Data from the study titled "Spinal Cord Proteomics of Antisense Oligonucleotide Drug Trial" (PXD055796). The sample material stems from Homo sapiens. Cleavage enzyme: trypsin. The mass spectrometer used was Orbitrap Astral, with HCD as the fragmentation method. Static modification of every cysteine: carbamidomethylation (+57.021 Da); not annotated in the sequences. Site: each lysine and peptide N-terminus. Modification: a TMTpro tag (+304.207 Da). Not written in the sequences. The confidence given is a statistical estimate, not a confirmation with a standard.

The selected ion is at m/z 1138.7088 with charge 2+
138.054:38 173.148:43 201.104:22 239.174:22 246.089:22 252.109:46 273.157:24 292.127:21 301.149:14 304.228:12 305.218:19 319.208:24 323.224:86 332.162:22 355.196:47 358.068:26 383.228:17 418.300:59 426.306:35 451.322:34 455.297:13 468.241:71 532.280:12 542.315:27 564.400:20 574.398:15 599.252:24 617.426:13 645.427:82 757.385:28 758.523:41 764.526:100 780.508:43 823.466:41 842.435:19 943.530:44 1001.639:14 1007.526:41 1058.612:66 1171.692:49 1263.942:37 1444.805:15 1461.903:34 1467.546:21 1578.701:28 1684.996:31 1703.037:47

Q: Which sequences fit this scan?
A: IGVAIGDQILDLSIIK
Est. probability: 99%

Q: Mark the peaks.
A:
  305.218 tag ion
  418.300 b1
  451.322 y1
  564.400 y2
  574.398 b3
  645.427 b4
  758.523 b5
  764.526 y4
  1058.612 b8
  1171.692 b9
  1461.903 y10
  1684.996 y13-H2O
  1703.037 y13

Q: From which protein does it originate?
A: Fumarylacetoacetase (FAH, P16930), residues 32 to 47.

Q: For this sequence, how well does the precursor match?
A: Using the theoretical m/z of 1138.7079, one obtains an error of +0.8 ppm.